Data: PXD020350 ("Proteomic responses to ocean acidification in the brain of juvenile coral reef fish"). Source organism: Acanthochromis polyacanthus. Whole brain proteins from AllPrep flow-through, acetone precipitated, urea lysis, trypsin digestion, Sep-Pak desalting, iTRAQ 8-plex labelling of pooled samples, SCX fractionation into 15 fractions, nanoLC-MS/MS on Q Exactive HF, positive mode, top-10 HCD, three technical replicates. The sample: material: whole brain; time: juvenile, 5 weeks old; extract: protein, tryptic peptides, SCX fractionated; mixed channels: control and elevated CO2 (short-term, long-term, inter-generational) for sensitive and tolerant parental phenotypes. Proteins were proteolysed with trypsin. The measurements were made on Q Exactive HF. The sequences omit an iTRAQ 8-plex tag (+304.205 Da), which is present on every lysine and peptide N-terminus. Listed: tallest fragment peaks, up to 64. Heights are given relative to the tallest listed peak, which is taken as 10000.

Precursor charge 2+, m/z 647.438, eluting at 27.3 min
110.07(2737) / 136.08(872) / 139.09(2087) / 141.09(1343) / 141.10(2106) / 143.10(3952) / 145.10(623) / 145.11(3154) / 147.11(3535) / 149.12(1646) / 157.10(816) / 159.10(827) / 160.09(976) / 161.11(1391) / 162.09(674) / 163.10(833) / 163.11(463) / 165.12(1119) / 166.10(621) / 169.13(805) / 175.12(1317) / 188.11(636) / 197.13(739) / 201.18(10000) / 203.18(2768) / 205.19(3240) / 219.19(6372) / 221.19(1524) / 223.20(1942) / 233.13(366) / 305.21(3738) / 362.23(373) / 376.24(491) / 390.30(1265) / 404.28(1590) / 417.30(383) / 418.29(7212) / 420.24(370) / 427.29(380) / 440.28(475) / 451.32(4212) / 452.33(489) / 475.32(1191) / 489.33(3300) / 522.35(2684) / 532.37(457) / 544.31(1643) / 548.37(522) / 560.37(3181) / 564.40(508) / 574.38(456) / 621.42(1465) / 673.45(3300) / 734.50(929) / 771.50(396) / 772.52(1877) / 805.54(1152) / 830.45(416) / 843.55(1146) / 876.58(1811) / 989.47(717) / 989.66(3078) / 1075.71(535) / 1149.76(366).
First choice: LAALVAK
Reliability: 0.98
Modified residues: only the fixed ones | Molecular formula: C46[13C]14H108N14[15N]2O14 | Matched intensity: 33% | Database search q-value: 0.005 | Precursor neutral mass: 1292.861 Da | Order not shown by the fragments: none
Interpreted peaks: y1 = 451.32, y2 = 522.35, y3 = 621.42, y4 = 734.50, y5 = 805.54, y6 = 876.58, b1 = 418.29, b2 = 489.33, b3 = 560.37, b4 = 673.45, b5 = 772.52, b6 = 843.55, a1 = 390.30, intact tag = 305.21